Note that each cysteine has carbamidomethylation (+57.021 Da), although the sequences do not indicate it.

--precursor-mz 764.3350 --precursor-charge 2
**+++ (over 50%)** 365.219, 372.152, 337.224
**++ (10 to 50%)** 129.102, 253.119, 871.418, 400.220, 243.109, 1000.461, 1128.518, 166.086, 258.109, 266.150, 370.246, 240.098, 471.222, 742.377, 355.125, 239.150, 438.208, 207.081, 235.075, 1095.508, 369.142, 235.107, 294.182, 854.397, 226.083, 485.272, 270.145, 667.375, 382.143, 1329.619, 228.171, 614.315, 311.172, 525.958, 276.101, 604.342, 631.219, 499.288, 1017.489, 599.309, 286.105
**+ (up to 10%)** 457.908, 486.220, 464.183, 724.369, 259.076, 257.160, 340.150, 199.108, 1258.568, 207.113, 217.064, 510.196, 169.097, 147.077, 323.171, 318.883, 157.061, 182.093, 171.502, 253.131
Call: KQLDEQEEQM(+15.99)SF
P(correct): 99%
Mods: oxidation on M10 | Formula: C63H98N16O26S | Mass error: -0.3 ppm | Bond coverage: 10 of 11 | Protein: Ig-like domain-containing protein (mrps-27, G5ECC9) | Protein positions: 381-392 | Residues the ladder does not order: K1-Q2
Annotation:
mz,ion
166.086,y1
235.107,y2-H2O
239.150,b2-H2O
253.119,y2
257.160,b2
370.246,b3
382.143,y3-H2O
485.272,b4
486.220,QLDE internal
614.315,b5
724.369,b6-H2O
742.377,b6
854.397,b7-NH3
871.418,b7
1000.461,b8
1128.518,b9

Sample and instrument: Sampled organism(s): Caenorhabditis elegans. Experimental condition: strain: syp-4::ha(ie29); gfp::cosa-1(meIs8); genotype: HA-tagged SYP-4, GFP-tagged COSA-1; material: meiotic nuclei from germline; time: young adult (48 hours after L1); medium: peptone-enriched nematode growth medium with E. coli OP50; treatment: bait: anti-HA antibody (SYP-4::HA); extract: anti-HA immunoprecipitation, in-gel digestion. The enzyme used for digestion was chymotrypsin.